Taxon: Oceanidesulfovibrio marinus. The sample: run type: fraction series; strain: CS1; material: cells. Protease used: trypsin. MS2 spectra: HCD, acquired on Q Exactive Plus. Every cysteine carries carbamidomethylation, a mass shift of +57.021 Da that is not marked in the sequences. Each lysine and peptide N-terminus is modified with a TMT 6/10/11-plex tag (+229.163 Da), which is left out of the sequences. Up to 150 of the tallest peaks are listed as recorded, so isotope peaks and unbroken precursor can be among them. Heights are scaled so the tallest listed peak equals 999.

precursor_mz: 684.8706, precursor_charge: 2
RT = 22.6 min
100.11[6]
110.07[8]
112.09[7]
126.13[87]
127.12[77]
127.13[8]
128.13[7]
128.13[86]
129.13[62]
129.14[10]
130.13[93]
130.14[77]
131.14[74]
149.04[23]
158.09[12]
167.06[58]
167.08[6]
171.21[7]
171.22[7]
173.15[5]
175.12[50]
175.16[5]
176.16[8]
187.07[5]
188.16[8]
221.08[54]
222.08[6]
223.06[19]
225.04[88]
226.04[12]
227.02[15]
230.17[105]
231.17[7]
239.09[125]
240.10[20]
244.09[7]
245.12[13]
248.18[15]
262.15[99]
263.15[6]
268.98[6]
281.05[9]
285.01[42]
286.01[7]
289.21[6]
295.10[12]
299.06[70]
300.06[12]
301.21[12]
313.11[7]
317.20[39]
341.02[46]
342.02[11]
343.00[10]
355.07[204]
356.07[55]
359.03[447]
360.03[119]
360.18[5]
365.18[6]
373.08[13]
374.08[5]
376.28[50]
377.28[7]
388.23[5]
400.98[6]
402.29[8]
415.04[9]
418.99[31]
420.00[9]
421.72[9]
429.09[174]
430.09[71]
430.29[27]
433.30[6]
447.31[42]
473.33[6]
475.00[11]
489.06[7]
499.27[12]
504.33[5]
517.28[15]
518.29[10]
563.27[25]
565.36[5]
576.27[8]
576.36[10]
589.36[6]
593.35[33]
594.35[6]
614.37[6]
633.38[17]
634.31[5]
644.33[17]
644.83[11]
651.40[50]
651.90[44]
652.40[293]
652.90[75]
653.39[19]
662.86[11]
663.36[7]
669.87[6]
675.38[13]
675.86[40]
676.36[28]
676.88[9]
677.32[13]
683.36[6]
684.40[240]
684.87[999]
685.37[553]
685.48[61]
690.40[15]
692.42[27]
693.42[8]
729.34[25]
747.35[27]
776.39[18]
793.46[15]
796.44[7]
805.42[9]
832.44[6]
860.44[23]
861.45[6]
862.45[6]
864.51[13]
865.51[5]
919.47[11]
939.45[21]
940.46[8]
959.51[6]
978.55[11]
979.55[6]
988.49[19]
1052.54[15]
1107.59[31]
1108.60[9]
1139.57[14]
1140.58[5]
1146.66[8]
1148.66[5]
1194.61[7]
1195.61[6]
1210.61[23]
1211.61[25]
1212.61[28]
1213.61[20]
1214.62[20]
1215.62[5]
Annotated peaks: 175.12 y1, 262.15 y2, 576.27 y5, 677.32 y6, 776.39 y7, 939.45 y8, 1052.54 y9, 317.20 b1, 430.29 b2, 593.35 b3, 692.42 b4, 793.46 b5, 864.51 b6, 978.55 b7, 1107.59 b8, 1194.61 b9, 158.09 y1-NH3, 245.12 y2-NH3, 289.21 a1, 402.29 a2, 565.36 a3, 675.86 precursor-H2O^2, 684.87 precursor^2, 112.09 immonium R-NH3, 230.17 tag ion, 126.13 reporter ion, 127.12 reporter ion, 127.13 reporter ion, 128.13 reporter ion, 128.13 reporter ion, 129.13 reporter ion, 129.14 reporter ion, 130.13 reporter ion, 130.14 reporter ion, 131.14 reporter ion, 231.17 tag ion 13C, 263.15 y2 13C, 594.35 b3 13C, 676.36 precursor-H2O^2 13C, 685.37 precursor^2 13C, 693.42 b4 13C, 865.51 b6 13C, 940.46 y8 13C, 979.55 b7 13C, 1108.60 b8 13C, 1195.61 b9 13C
Plausible peptides:
1) SLYVTANESR (confidence 99%)
Mods: only the fixed ones
Monoisotopic mass: 1367.7248 Da
Matched intensity: 46%
Bond coverage: 9 of 9
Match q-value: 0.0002
Neutral mass: 1367.727 Da
Order not fixed by the main ion series: none